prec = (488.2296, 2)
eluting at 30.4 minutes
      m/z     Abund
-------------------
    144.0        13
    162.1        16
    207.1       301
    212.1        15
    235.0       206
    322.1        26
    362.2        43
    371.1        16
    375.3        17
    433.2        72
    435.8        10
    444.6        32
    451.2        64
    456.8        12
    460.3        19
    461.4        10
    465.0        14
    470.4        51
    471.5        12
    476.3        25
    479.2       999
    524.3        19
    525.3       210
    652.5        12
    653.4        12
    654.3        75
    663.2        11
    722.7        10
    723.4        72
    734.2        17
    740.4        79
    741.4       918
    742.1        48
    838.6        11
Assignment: SFSEPDASK[Label:13C(6)15N(2)] [0.99]
Modifications: a heavy SILAC label on K9 | Formula: C35[13C]6H62N8[15N]2O17 | Calculated monoisotopic mass: 974.4436 Da | Intensity explained: 87% | Bonds covered: 4 of 8 | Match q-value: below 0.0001 | Observed mass: 974.445 Da | Residues the ladder does not order: P5-K9
Assignments:
525.3,y5+
654.3,y6+
741.4,y7+
444.6,y8++
235.0,b2+
322.1,b3+
451.2,b4+
723.4,y7-H2O+
362.2,y7-H2O++
433.2,b4-H2O+
207.1,a2+
479.2,precursor-H2O++

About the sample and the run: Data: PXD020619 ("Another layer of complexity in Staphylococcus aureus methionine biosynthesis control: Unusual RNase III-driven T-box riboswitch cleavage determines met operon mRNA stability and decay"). The origin of the sample is Staphylococcus aureus subsp. aureus str. Newman. The digesting enzyme was trypsin. The spectra were recorded with CID fragmentation. MS2 resolution: low (0.5 m/z tolerance).